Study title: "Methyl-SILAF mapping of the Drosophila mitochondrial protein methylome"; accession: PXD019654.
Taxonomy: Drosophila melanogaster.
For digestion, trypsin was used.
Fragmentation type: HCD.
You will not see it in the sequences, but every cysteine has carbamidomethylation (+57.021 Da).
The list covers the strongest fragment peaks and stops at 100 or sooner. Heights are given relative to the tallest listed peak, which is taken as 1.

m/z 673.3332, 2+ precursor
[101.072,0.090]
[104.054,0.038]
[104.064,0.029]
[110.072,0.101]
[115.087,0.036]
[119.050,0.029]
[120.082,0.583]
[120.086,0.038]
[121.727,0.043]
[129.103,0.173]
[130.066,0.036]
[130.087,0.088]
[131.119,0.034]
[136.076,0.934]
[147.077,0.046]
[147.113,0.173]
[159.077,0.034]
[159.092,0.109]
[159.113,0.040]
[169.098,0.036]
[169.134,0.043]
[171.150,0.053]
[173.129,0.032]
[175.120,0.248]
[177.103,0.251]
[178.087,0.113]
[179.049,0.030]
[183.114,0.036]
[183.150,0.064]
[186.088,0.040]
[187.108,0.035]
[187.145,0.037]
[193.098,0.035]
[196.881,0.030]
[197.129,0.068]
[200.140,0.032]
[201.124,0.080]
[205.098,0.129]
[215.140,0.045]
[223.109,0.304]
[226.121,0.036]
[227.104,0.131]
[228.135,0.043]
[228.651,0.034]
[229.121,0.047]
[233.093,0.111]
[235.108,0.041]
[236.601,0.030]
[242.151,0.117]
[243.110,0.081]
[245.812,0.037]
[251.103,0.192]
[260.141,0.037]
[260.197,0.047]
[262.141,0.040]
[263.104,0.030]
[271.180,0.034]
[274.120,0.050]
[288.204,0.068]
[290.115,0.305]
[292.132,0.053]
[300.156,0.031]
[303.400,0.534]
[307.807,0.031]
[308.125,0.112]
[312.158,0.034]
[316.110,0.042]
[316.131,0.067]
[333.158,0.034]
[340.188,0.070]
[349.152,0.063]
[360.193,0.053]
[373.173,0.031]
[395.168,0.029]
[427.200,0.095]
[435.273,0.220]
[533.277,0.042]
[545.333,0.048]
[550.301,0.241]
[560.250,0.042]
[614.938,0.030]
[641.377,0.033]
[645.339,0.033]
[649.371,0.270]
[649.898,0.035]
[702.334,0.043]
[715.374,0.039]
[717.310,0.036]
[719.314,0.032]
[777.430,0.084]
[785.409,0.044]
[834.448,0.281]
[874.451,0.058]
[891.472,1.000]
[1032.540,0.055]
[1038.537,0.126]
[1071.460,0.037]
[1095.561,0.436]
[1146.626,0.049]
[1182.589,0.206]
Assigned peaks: 175.120 = y1, 288.204 = y2, 435.273 = y3, 550.301 = y4, 649.371 = y5, 777.430 = y6, 834.448 = y7, 891.472 = y8, 1038.537 = y9, 1095.561 = y10, 1182.589 = y11, 251.103 = b2, 308.125 = b3, 271.180 = y2-NH3, 533.277 = y4-NH3, 874.451 = y8-NH3, 233.093 = b2-H2O, 290.115 = b3-H2O, 223.109 = a2, 177.103 = internal GF-CO, 186.088 = internal GQ, 200.140 = internal QV-CO, 205.098 = internal GF, 228.135 = internal QV, 235.108 = internal DF-CO, 243.110 = internal GGQ, 263.104 = internal DF, 274.120 = internal SGF-H2O, 292.132 = internal SGF, 349.152 = internal SGFG, 101.072 = imm Q, 120.082 = imm F, 136.076 = imm Y
Match: YSGFGGQVDFIR (99%)
Mods: none
Matched intensity: 63%
Bonds covered: 11 of 11
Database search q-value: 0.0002
Protein: GM14349p (anon-WO0153538.36, Q9VAC1)
Species: Drosophila melanogaster